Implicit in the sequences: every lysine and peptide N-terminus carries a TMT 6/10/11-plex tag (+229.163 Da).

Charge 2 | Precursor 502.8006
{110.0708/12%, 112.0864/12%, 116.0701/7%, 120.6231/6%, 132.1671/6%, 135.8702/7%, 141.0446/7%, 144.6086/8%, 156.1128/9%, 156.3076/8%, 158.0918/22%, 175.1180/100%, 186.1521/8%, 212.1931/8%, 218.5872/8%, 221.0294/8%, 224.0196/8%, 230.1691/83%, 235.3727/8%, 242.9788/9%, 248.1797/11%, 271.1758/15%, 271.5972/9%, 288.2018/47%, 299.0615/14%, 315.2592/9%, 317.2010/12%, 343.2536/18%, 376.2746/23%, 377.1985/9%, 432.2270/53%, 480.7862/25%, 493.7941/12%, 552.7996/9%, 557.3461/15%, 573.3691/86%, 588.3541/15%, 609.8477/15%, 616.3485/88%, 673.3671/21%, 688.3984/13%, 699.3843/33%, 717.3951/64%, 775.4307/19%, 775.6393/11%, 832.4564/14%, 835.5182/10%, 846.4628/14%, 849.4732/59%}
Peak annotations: 175.1180 y1, 288.2018 y2, 573.3691 y5, 688.3984 y6, 317.2010 b1, 432.2270 b2, 616.3485 b4, 717.3951 b5, 158.0918 y1-NH3, 271.1758 y2-NH3, 699.3843 b5-H2O, 588.3541 a4, 493.7941 prec-H2O^2+, 112.0864 immonium R-NH3, 230.1691 cleaved tag
Peptide matches:
#1 SDALTLR [highly likely, 90%]
Mods: only the fixed ones | Explained intensity: 60% | Cleavages seen: 5 of 6 | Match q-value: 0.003 | Observed mass: 1003.587 Da

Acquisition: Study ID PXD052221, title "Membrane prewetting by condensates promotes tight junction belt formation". The sample originates from Canis lupus familiaris. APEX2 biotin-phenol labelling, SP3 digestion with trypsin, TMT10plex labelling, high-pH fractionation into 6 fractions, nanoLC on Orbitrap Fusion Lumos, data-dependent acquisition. Sample details: strain: MDCK-II. Enzyme: trypsin. Mass spectrometer used: Orbitrap Fusion Lumos.